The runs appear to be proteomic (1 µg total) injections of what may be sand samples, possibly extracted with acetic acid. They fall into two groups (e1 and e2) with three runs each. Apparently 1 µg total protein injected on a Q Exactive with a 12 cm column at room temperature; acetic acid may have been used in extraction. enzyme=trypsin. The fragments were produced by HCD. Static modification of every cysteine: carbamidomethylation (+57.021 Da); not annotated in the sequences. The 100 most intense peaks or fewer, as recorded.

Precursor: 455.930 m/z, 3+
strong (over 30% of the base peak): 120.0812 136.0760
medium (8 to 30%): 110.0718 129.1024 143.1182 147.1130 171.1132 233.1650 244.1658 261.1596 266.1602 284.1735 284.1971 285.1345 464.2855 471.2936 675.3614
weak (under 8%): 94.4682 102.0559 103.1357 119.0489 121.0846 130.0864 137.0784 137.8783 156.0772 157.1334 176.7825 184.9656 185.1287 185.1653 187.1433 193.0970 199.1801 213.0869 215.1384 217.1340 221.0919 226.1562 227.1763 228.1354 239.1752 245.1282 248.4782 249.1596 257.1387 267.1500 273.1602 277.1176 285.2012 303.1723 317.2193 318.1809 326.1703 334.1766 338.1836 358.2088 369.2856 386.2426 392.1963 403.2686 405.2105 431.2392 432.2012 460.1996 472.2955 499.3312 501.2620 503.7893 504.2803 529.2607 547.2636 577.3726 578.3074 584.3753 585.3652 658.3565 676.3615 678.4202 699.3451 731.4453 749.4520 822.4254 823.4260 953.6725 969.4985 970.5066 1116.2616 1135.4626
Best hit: LGILFFPFFHK [0.99]
Chemical formula: C73H100N14O12 | Monoisotopic mass: 1364.7645 Da | Explained intensity: 57% | Bonds covered: 9 of 10
Annotation: 110.07: immonium H; 120.08: immonium F; 121.08: immonium F 13C; 129.10: y1-H2O; 130.09: y1-NH3; 143.12: a2; 147.11: y1; 171.11: b2; 199.18: int. IL-CO; 217.13: int. FP-CO; 227.18: int. IL; 233.17: int. LF-CO; 245.13: int. FP; 257.14: int. FH-CO; 261.16: int. LF; 266.16: y2-H2O; 267.15: y2-NH3; 284.17: y2; 284.20: b3; 285.13: int. FH; 285.20: b3 13C; 338.18: y5++; 392.20: int. FFP; 431.24: y3; 432.20: int. FFH; 578.31: y4; 675.36: y5; 676.36: y5 13C; 822.43: y6; 823.43: y6 13C; 969.50: y7; 970.51: y7 13C